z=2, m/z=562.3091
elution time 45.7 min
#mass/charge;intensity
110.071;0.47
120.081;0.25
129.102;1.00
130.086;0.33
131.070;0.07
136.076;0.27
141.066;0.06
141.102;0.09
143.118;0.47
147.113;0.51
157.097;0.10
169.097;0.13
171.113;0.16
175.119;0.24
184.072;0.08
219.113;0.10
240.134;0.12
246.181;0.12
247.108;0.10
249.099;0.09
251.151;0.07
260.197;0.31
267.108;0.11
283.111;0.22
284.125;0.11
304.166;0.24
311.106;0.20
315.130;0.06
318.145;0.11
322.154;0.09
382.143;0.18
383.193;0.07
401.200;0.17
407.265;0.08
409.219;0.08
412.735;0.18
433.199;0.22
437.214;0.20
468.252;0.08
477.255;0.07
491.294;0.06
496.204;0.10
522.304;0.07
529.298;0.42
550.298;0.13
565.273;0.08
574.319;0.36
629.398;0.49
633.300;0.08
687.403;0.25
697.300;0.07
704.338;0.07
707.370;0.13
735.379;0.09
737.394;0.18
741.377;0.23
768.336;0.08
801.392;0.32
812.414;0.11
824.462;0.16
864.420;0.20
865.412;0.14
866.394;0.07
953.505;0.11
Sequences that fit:
1. GIEHIGQELK	99%
Bonds covered: 8 of 9
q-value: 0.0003
Annotated peaks:
129.102 y1-H2O
147.113 y1
143.118 a2
110.071 imm H
574.319 y5
130.086 y1-NH3
260.197 y2
687.403 y6
304.166 b6++
864.420 b8
437.214 b4
412.735 y7++
824.462 y7
171.113 b2
550.298 b5
953.505 y8
735.379 b7
468.252 y8-H2O++
409.219 a4
477.255 y8++
522.304 a5
315.130 internal GQE

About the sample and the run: Protease: trypsin. Instrument: Orbitrap Exploris 480, HCD.